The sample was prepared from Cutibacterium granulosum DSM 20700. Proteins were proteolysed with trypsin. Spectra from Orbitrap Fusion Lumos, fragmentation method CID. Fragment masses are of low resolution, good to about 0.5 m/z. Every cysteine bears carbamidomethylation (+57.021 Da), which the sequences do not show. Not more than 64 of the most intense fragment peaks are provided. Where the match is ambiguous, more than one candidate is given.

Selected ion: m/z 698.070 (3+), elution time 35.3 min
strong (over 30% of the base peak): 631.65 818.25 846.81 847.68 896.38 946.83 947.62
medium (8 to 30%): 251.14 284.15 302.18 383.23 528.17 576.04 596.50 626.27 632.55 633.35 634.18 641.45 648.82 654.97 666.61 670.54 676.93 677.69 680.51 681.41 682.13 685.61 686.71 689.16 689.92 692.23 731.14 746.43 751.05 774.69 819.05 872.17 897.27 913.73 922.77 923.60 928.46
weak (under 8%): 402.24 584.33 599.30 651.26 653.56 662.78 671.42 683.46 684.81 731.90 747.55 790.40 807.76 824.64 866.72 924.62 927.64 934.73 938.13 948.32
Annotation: y10++ (528.17), y11++ +H (596.50), y13++ +GL (681.41), y14++ +V (731.14), y15++ +S (774.69), y16++ +S (818.25), y17++ +G (846.81), y18++ +V (896.38), y19++ +T (946.83), y19+++ (631.65), b3 +TVT (302.18), b14++ (682.13), y6-H2O (641.45), b3-H2O (284.15), b4-H2O (383.23), precursor-H2O+++ (692.23)
Assignment: TVTVGSSVGLHARPAAIISQK, high, 99%
Chemical formula: C91H158N28O28; Calculated monoisotopic mass: 2091.1800 Da; Bond coverage: 10 of 20; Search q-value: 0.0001; Protein: Phosphocarrier protein HPr (L860_08830, A0A9X5R365); Protein positions: 5-25; Species: Cutibacterium granulosum; Neutral mass: 2091.188 Da; Residues whose order the peaks leave open: T1-V2, G9-L10, A12-P14, A15-K21